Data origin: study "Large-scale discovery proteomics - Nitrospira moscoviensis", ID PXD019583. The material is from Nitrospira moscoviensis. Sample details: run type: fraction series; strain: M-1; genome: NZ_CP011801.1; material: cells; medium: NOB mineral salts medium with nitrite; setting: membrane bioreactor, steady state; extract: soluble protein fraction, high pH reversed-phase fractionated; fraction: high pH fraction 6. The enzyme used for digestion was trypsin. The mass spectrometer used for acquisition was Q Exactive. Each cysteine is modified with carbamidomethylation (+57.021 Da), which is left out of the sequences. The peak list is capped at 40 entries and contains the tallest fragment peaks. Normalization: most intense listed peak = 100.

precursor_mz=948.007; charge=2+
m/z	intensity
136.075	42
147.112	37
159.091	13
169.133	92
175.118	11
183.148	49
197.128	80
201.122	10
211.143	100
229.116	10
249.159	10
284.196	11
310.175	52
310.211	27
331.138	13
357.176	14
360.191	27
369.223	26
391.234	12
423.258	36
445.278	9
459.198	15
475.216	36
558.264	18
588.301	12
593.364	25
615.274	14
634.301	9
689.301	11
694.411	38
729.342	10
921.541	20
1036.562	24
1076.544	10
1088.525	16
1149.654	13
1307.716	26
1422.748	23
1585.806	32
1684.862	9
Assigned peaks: 211.143 -> b2, 169.133 -> internal PV-CO, 197.128 -> internal PV, 310.175 -> y2, 183.148 -> a2, 136.075 -> imm(Y), 694.411 -> y6, 147.112 -> y1, 423.258 -> y3, 475.216 -> internal PVYD, 1585.806 -> y14, 310.211 -> b3, 360.191 -> internal PVY, 1307.716 -> y12, 593.364 -> y5, 1036.562 -> y9, 1422.748 -> y13, 921.541 -> y8, 1088.525 -> b10, 1149.654 -> y10, 588.301 -> b5, 284.196 -> internal GIL, 229.116 -> internal LD, 201.122 -> internal LD-CO, 1684.862 -> y15
Possible identities:
* IPVYDGTLDNITGILYK (prob. 0.99)
Calculated mass: 1894.0088 Da | Explained intensity: 81% | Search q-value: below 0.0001 | Source protein: HlyC/CorC family transporter (NITMOv2_2300, A0A0K2GCM9) | Measured neutral mass: 1893.999 Da | Order not shown by the fragments: I1-P2, G6-T7, G13-I14